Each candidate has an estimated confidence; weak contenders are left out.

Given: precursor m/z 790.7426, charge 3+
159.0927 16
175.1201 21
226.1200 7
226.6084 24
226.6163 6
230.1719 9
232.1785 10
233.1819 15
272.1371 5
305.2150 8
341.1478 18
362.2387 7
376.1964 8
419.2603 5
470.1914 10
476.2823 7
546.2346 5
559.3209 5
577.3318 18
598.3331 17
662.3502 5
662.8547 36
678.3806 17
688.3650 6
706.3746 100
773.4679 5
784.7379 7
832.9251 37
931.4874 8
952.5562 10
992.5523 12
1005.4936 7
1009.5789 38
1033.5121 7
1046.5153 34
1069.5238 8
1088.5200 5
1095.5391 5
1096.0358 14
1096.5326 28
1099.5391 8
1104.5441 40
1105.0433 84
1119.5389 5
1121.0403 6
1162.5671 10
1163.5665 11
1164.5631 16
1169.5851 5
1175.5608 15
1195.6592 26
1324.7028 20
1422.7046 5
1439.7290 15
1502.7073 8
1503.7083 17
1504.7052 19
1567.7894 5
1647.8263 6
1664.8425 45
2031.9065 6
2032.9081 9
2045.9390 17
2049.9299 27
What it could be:
1. (tmtpro)-GGGTEPQDEWGGSK(tmtpro)SNR | confident, 99%
PTMs: a TMTpro tag on the N-terminus and a TMTpro tag on K14
Elemental formula: C87[13C]14H158N26[15N]4O35
Precursor mass error: +8.5 ppm
Matched intensity: 57%
Bond coverage: 13 of 16
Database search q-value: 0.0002
Protein: Neurabin-1 (Ppp1r9a, H3BJD6)
Location: 166-182
Peak identities: b5 = 706.3746; y12 = 1664.8425; y7 = 1009.5789; y12^2 = 832.9251; y9^2 = 662.8547; b8 = 1046.5153; y8 = 1195.6592; y1 = 175.1201; y9 = 1324.7028; internal-PQD = 341.1478; b4 = 577.3318; y8^2 = 598.3331; a5 = 678.3806; imm. W = 159.0927; y10 = 1439.7290; b9 = 1175.5608; y7-NH3 = 992.5523; internal-EPQD = 470.1914; y6 = 952.5562; y3 = 376.1964; cleaved tag = 305.2150; b7 = 931.4874; internal-PQ = 226.1200; b3 = 476.2823; b1 = 362.2387; prec-H2O^3 = 784.7379; b5-H2O = 688.3650; y12-NH3 = 1647.8263; y11 = 1567.7894; y10-NH3 = 1422.7046; y2-NH3 = 272.1371; b2 = 419.2603; b4-H2O = 559.3209

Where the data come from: The sample was prepared from Mus musculus. Conditions of this sample: run type: fraction series; material: neocortex; fraction: basic pH fraction 54. Cleaved with trypsin. MS/MS on Orbitrap Exploris 480, fragmentation by HCD.